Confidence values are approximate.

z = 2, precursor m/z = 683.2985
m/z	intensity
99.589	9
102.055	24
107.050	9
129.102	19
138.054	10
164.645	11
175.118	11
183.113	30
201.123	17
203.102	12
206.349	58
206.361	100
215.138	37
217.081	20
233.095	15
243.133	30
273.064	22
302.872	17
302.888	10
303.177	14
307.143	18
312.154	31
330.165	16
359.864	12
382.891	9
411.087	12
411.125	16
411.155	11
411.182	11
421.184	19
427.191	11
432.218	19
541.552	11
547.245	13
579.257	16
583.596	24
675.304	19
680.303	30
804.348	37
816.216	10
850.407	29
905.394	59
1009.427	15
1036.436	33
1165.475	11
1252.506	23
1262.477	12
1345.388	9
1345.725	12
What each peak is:
175.118 y1
303.177 y2
432.218 y3
547.245 y4
675.304 y5
804.348 y6
905.394 y7
1036.436 y8
1165.475 y9
1252.506 y10
201.123 b2
330.165 b3
183.113 b2-H2O
312.154 b3-H2O
102.055 immonium E
Top hit: LSEMTEQDQ[+0.9840]QR
Certainty: fairly confident
Runners-up: LSEMTEQDQQ[+0.9840]R - doubtful
These differ only in where the modification sits.
Elemental formula: C53H88N16O24S; Error: -3.9 ppm; Share of listed intensity explained: 35%; Bonds covered: 10 of 10; Protein match: Creatine kinase S-type, mitochondrial (Ckmt2, Q6P8J7); Residues: 210-220; Organism: Mus musculus; Observed mass: 1364.582 Da; Residues whose order the peaks leave open: none

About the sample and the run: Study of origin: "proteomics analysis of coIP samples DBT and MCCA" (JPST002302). The sample derives from Mus musculus. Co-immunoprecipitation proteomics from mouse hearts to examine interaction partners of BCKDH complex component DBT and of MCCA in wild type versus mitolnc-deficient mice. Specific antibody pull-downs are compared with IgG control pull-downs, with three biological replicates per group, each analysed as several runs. Digestion of the proteins employed trypsin. How were the spectra acquired? On Q Exactive, using HCD.